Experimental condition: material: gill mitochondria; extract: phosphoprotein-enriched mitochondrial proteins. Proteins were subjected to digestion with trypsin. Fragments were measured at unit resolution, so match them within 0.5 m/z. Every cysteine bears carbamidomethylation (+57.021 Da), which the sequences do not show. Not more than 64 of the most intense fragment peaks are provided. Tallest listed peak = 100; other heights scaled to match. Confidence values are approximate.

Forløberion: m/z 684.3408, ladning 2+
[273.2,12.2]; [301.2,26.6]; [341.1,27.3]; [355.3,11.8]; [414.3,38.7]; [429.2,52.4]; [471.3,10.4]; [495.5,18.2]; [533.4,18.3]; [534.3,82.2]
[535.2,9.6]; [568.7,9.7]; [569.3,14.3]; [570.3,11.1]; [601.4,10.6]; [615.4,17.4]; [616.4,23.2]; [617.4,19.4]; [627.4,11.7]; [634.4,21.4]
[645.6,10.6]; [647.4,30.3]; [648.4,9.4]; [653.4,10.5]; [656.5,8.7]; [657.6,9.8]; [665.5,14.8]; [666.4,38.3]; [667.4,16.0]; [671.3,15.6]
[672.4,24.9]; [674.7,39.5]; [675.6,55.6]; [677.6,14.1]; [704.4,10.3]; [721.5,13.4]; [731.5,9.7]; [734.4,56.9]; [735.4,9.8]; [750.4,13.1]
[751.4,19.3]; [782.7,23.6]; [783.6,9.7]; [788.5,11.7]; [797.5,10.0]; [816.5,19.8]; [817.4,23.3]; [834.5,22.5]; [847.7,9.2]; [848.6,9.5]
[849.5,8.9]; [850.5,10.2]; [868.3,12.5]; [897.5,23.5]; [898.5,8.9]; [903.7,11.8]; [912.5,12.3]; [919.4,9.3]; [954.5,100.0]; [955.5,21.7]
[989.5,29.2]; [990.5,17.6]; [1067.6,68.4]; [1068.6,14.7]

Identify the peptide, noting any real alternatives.
NWLGYSLPFDR
Match confidence: 99%
Not ruled out: none

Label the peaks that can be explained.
{"y8": 954.5, "y4": 534.3, "y9": 1067.6, "y6": 734.4, "parent-H2O++": 675.6, "b3": 414.3, "y5": 647.4, "b2": 301.2, "y7": 897.5, "b7-NH3": 817.4, "b5-H2O": 616.4, "b7": 834.5, "y8 isotope": 955.5, "b5": 634.4, "b7-H2O": 816.5, "y9 isotope": 1068.6, "b6": 721.5, "a2 or y2-NH3": 273.2, "y10++": 627.4, "b4": 471.3, "b6-NH3": 704.4, "y6 isotope": 735.4, "y4 isotope": 535.2, "y5 isotope": 648.4, "y7 isotope": 898.5}